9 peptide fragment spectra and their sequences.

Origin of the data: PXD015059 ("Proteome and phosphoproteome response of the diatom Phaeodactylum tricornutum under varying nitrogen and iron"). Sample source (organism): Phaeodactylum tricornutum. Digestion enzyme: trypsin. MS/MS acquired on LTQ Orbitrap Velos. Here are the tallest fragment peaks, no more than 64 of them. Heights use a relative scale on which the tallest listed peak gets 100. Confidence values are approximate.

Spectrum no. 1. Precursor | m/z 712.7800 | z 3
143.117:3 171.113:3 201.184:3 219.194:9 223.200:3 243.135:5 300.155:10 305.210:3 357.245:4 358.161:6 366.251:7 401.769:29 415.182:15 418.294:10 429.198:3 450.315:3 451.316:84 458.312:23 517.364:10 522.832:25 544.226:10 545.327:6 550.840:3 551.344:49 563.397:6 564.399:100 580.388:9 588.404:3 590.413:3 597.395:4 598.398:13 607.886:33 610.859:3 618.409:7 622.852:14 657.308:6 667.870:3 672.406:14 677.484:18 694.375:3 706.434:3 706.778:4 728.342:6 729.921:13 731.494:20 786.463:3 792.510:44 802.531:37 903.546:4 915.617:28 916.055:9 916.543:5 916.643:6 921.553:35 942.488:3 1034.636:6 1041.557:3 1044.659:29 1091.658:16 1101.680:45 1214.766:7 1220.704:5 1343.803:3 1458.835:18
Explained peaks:
y2+ 564.40
y1+ 451.32
b8+ 1101.68
y4+ 792.51
b5+ 802.53
y5+ 921.55
b7+ 1044.66
b6+ 915.62
b4+ 731.49
b11+ 1458.84
y3+ 677.48
y7+ 1091.66
GLEN(deam) internal 415.18
b1+ 418.29
b2+ 517.36
LEG internal 300.16
b3+ 618.41
b9+ 1214.77
LEN(deam) internal 358.16
y6+ 1034.64
LE internal 243.14
y8+ 1220.70
y5-H2O+ 903.55
GL-CO internal 143.12
intact tag 305.21
a3+ 590.41
EGLE internal 429.20
GL internal 171.11
precursor-H2O+++ 706.43
y8++ 610.86
b10+ 1343.80
Shortlist:
1. (itraq8)-IVTIALEGLEN(deam)ILK(itraq8) at M+1 [probable, 90%]

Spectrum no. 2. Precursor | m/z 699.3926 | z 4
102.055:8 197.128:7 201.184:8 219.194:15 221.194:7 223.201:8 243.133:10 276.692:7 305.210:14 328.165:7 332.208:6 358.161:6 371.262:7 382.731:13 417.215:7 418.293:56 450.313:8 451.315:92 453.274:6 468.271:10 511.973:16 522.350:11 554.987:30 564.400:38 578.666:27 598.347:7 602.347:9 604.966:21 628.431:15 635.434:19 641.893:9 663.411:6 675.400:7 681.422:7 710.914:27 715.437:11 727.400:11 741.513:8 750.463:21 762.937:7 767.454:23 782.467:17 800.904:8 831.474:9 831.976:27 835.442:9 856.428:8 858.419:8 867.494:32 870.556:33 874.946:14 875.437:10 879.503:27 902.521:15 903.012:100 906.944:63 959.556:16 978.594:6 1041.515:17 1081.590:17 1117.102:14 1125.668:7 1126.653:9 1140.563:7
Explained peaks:
y1+ 451.32
b4+ 782.47
y6+ 1041.52
intact tag 305.21
b4-H2O++ 382.73
y3+ 727.40
y12++ 835.44
imm(E) 102.06
y4+ 856.43
y2+ 598.35
b7+ 1125.67
b11-NH3++ 762.94
b3+ 681.42
b3-H2O++ 332.21
b3-H2O+ 663.41
b6+ 978.59
Shortlist:
1. K(itraq8)FTTPVFPFTAIVGQEEM(ox)K(itraq8) [probable, 90%]

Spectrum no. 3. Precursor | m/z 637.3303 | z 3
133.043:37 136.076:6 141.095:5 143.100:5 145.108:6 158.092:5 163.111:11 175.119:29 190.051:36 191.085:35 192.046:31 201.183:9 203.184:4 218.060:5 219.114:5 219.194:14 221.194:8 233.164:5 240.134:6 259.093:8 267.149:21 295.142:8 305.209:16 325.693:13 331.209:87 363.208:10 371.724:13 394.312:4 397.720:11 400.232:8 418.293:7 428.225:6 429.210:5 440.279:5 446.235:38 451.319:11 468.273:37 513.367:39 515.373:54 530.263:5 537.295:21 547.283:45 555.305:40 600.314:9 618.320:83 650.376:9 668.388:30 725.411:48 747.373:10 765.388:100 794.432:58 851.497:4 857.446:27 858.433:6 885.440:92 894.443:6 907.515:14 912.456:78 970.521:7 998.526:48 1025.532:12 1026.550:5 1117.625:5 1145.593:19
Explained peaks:
y7+ 765.39
b5+ 885.44
y3+ 331.21
y6+ 618.32
y8+ 912.46
b6+ 998.53
b4+ 725.41
y5+ 547.28
b2+ 555.31
y4+ 446.24
b1+ 468.27
imm(C(cam)) 133.04
b3+ 668.39
y1+ 175.12
a5+ 857.45
FF-CO internal 267.15
b2-H2O+ 537.30
b7+ 1145.59
y9+ 1025.53
y7-H2O+ 747.37
b3-H2O+ 650.38
y6-H2O+ 600.31
FF internal 295.14
y4-H2O+ 428.23
imm(Y) 136.08
y8-H2O+ 894.44
GC(cam) internal 218.06
FA internal 219.11
a1+ 440.28
y4-NH3+ 429.21
y1-NH3+ 158.09
Shortlist:
1. (itraq8)-YSLGC(cam)IFFATN(deam)GVR [secure, 98%]

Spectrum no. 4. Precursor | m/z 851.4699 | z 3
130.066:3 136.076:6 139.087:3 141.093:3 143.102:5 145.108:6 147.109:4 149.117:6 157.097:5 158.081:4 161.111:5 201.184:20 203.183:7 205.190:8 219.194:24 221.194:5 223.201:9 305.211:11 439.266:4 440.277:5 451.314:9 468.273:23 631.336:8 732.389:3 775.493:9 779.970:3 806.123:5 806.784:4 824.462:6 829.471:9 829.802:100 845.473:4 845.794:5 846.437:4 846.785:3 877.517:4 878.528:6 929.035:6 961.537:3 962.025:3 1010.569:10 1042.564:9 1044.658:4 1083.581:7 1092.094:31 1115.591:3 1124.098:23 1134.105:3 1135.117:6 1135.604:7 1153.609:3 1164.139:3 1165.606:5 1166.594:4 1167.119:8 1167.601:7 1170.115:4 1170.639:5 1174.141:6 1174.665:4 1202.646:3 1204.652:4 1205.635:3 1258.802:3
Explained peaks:
precursor-CH4SO+++ 829.80
b1+ 468.27
intact tag 305.21
y15-CH4SO++ 1010.57
y1+ 451.31
y5+ 775.49
y15++ 1042.56
b2+ 631.34
imm(Y) 136.08
a1+ 440.28
b4+ 846.44
y9+ 1258.80
y11++ 779.97
b3+ 732.39
Shortlist:
1. (itraq8)-YYTNM(ox)NWTIIRPGGLK(itraq8) at M+1 [probable, 95%]

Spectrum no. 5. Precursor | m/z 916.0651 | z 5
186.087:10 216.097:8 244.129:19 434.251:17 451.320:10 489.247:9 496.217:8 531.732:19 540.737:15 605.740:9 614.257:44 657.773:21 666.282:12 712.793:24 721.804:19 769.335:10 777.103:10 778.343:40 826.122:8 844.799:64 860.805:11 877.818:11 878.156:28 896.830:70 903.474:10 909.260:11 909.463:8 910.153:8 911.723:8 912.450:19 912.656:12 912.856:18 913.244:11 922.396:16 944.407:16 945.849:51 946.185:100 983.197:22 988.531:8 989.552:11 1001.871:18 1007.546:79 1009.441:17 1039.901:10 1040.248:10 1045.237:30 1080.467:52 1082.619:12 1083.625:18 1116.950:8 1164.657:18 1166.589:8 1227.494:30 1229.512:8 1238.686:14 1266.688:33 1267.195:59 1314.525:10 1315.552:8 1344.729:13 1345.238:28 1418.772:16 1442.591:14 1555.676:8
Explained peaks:
y23+++ iso1 946.19
y25+++ 1007.55
y22+++ 896.83
y20+++ 844.80
y20++ iso1 1267.20
b8+ 1080.47
y23+++ 945.85
y20++ 1266.69
y26+++ 1045.24
b9+ 1227.49
y21+++ iso1 878.16
y22++ iso1 1345.24
precursor-NH3^5 912.45
precursor-NH3^5 iso2 912.86
y18++ 1164.66
b1+ 434.25
b7+ 1009.44
b6+ 922.40
b11+ 1442.59
y22++ 1344.73
precursor-NH3^5 iso1 912.66
y21+++ 877.82
b10+ 1314.53
GQ internal 186.09
y24+++ 988.53
SQ internal 216.10
y28+++ 1116.95
b12+ 1555.68
Shortlist:
1. (itraq8)-ESGNDDSAM(ox)SQIGQFGVGFYSTFLVADRVTVASK(itraq8)NPR at M+1 [probable, 85%]

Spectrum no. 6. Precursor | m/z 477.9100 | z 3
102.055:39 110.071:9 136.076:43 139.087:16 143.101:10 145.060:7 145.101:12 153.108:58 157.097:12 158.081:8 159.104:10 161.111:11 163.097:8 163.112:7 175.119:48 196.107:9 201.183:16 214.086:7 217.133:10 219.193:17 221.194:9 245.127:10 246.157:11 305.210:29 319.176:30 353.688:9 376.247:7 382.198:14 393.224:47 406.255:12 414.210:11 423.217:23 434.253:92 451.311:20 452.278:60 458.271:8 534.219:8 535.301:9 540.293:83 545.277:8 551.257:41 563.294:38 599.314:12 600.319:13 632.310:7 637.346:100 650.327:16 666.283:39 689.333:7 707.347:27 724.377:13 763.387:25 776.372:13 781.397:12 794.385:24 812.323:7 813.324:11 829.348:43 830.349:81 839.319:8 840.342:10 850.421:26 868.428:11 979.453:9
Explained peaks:
y5+ 637.35
b1+ 434.25
y4+ 540.29
y1+ 175.12
y3+ 393.22
imm(E) 102.06
b2+ 563.29
y5++ 319.18
intact tag 305.21
b4+ 707.35
y8-H2O+ 850.42
y7-H2O+ 763.39
b5+ 794.39
b3+ 650.33
y7-H2O++ 382.20
b5-H2O+ 776.37
y6+ 724.38
y7+ 781.40
a1+ 406.26
y8+ 868.43
y2+ 246.16
PF internal 245.13
PF-CO internal 217.13
a2+ 535.30
y9-H2O+ 979.45
y6-H2O++ 353.69
SG internal 145.06
b3-H2O+ 632.31
b4-H2O+ 689.33
Shortlist:
1. (itraq8)-EESGSPFFAR at M+1 [secure, 99%]

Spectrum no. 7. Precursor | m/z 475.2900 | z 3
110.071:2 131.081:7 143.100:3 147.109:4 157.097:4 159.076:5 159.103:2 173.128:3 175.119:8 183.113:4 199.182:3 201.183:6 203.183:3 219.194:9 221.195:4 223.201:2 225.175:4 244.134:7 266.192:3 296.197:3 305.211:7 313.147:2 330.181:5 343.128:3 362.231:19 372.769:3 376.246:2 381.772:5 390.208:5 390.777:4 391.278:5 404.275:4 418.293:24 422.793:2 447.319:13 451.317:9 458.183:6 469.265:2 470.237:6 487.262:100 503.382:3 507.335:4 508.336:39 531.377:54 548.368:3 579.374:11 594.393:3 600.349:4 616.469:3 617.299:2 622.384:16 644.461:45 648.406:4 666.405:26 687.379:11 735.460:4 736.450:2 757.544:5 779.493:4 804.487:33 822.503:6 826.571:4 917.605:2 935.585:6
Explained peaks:
y5+ 487.26
b5-H2O+ 804.49
b1+ 362.23
b3+ 622.38
a2+ 447.32
y7+ 687.38
y1+ 175.12
y5++ 244.13
intact tag 305.21
b6+ 935.59
y5-NH3+ 470.24
b5+ 822.50
y4+ 390.21
b4+ 735.46
y6+ 600.35
a3+ 594.39
Shortlist:
1. (itraq8)-GIFLSLPGSAR at M+2 [secure, 99%]

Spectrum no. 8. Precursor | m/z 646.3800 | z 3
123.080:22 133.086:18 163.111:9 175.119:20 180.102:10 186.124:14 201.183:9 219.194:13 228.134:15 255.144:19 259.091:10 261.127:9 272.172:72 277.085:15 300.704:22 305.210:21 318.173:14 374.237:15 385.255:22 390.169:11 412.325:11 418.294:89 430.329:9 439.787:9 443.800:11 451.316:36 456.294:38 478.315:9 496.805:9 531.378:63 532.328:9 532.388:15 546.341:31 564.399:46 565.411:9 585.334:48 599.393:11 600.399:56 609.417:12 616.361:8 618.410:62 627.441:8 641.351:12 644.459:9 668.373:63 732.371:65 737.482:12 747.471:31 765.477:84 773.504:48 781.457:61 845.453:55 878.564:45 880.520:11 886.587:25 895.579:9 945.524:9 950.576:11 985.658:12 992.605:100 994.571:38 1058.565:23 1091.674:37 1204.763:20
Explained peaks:
b6+ 992.61
b1+ 418.29
b4+ 765.48
y2+ 272.17
y6+ 732.37
y6-CH4SO+ 668.37
b2+ 531.38
b3+ 618.41
y7-CH4SO+ 781.46
b3-H2O+ 600.40
y7+ 845.45
y5+ 585.33
b5+ 878.56
y9-CH4SO+ 994.57
y4+ 456.29
b7+ 1091.67
b4-H2O+ 747.47
y9+ 1058.57
y3+ 385.26
intact tag 305.21
b8+ 1204.76
y1+ 175.12
y2-NH3+ 255.14
LN internal 228.13
M(ox)E internal 277.09
a4+ 737.48
y8-CH4SO+ 880.52
LM(ox)E internal 390.17
LM(ox) internal 261.13
Shortlist:
1. (itraq8)-IISFLNVLM(ox)EALPR at M+1 [secure, 99%]

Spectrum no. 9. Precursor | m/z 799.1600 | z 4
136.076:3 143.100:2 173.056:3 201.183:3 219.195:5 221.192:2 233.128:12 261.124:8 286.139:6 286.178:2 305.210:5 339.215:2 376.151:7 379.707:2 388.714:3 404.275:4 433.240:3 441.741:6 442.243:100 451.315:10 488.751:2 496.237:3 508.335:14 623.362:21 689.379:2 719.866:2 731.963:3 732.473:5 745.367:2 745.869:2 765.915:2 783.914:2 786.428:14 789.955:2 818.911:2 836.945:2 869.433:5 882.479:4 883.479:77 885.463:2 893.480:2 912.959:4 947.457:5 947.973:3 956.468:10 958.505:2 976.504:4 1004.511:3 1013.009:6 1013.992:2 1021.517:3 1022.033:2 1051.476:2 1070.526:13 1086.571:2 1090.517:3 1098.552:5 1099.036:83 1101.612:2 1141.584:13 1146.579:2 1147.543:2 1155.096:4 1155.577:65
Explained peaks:
y5++ 442.24
b18++ 1099.04
y5+ 883.48
b19++ 1155.58
y3+ 623.36
y2+ 508.34
y4+ 786.43
b17++ 1070.53
PY-CO internal 233.13
b15++ 956.47
y1+ 451.32
PY internal 261.12
PYD internal 376.15
IDG internal 286.14
b16++ 1013.01
b15-H2O++ 947.46
b13++ 869.43
intact tag 305.21
b1+ 404.28
b7+ 976.50
b14++ 912.96
b18-NH3++ 1090.52
imm(Y) 136.08
y5-H2O++ 433.24
b16-NH3++ 1004.51
DG internal 173.06
b11++ iso1 745.87
b11++ 745.37
b19-H2O++ 1146.58
b12++ 818.91
y11-NH3++ 719.87
b4+ 689.38
Shortlist:
1. (itraq8)-VGNNSEALEDRFTSSIDGIPYDGK(itraq8) at M+1 [secure, 99%]